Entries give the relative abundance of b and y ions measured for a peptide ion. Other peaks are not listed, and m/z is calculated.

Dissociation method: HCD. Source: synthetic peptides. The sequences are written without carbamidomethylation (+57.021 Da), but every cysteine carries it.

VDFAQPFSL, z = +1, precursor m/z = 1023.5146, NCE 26
-----
132.102(1%) [y1]
215.103(1%) [b2]
219.134(2%) [y2]
362.171(13%) [b3]
366.202(4%) [y3]
433.208(16%) [b4]
463.255(100%) [y4]
561.267(28%) [b5]
591.314(9%) [y5]
658.320(4%) [b6]
662.351(1%) [y6]
805.388(6%) [b7]
809.419(1%) [y7]
892.420(4%) [b8]
-----

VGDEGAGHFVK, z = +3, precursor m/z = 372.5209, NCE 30
-----
147.113(100%) [y1]
157.097(30%) [b2]
246.181(20%) [y2]
294.169(16%) [y5^2]
358.198(25%) [y7^2]
393.250(38%) [y3]
422.719(19%) [y8^2]
508.743(34%) [y10^2]
587.330(62%) [y5]
658.367(18%) [y6]
715.389(96%) [y7]
844.431(23%) [y8]
-----

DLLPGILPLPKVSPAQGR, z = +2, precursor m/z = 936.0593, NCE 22
-----
175.119(1%) [y1]
229.118(4%) [b2]
342.202(3%) [b3]
496.277(2%) [b5]
528.289(2%) [y5]
575.341(5%) [y11^2]
609.361(11%) [b6]
615.321(3%) [y6]
631.883(7%) [y12^2]
688.425(1%) [y13^2]
714.389(2%) [y7]
722.445(14%) [b7]
765.462(100%) [y15^2]
819.497(1%) [b8]
822.004(9%) [y16^2]
878.546(13%) [y17^2]
932.582(2%) [b9]
939.537(9%) [y9]
1149.674(35%) [y11]
1256.798(2%) [b12]
1262.758(13%) [y12]
1343.830(2%) [b13]
1432.863(2%) [y14]
1529.916(10%) [y15]
-----

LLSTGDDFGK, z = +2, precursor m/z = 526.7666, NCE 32
-----
147.113(2%) [y1]
204.134(8%) [y2]
227.175(32%) [b2]
291.132(1%) [y5^2]
314.207(3%) [b3]
319.643(1%) [y6^2]
351.203(22%) [y3]
370.167(1%) [y7^2]
413.682(1%) [y8^2]
415.255(1%) [b4]
466.230(11%) [y4]
470.225(1%) [y9^2]
581.257(3%) [y5]
638.278(19%) [y6]
739.326(16%) [y7]
826.358(100%) [y8]
939.442(11%) [y9]
-----